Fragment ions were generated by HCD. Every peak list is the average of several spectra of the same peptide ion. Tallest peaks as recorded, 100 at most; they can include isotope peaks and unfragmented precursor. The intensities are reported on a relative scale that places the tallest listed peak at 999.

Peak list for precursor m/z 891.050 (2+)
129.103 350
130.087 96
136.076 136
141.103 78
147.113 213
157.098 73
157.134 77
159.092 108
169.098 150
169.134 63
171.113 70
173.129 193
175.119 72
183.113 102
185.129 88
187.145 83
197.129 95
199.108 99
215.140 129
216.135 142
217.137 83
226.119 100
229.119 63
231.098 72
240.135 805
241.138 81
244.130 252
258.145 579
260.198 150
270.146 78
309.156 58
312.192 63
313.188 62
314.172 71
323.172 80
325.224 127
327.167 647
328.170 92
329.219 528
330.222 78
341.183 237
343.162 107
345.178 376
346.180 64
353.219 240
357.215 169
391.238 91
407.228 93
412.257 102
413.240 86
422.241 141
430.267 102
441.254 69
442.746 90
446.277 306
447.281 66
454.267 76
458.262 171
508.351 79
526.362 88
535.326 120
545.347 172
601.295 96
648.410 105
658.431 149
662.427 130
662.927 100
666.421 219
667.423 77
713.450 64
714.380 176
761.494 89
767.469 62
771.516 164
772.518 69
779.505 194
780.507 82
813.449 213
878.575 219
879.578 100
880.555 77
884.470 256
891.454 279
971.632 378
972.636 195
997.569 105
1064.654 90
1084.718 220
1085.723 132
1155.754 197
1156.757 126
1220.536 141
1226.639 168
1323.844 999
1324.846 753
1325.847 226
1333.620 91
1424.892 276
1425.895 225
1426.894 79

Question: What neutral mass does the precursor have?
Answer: Taking the proton mass 1.00728 off the m/z and then multiplying by 2 gives 1780.085 Da.

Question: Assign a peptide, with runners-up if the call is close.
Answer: ISGVTPAAISILLVWLK
Match confidence: very high, 99%

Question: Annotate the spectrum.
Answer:
- y1-H2O, 129.103
- y1-NH3, 130.087
- y1, 147.113
- imm W, 159.092
- a2, 173.129
- b2-H2O, 183.113
- internal SGV-H2O, 226.119
- b3-H2O, 240.135
- b3-H2O isotope, 241.138
- internal SGV, 244.130
- b3, 258.145
- y2, 260.198
- internal TPA, 270.146
- a4, 329.219
- a4 isotope, 330.222
- internal TPAA, 341.183
- internal SGVT, 345.178
- internal SGVT isotope, 346.180
- internal PAAI, 353.219
- b4, 357.215
- a5, 430.267
- y3, 446.277
- y3 isotope, 447.281
- b5, 458.262
- y4, 545.347
- y5, 658.431
- y12²⁺, 662.427
- y12²⁺ isotope, 662.927
- y6, 771.516
- y6 isotope, 772.518
- y8, 971.632
- y8 isotope, 972.636
- y9, 1084.718
- y9 isotope, 1085.723
- y10, 1155.754
- y10 isotope, 1156.757
- y12, 1323.844
- y12 isotope, 1324.846
- y12 2nd isotope, 1325.847
- y13, 1424.892
- y13 isotope, 1425.895
- y13 2nd isotope, 1426.894

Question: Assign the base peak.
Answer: The peak at m/z 1323.844 is assigned to y12, which represents the last 12 residues (PAAISILLVWLK), charge 1+.

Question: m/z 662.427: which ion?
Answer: You are looking at y12²⁺ at m/z 662.427, which corresponds to the last 12 residues (PAAISILLVWLK), charge 2+.

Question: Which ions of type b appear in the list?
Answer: b3, b4 and b5.

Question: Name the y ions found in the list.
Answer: y1, y2, y3, y4, y5, y6, y8, y9, y10, y12 and y13.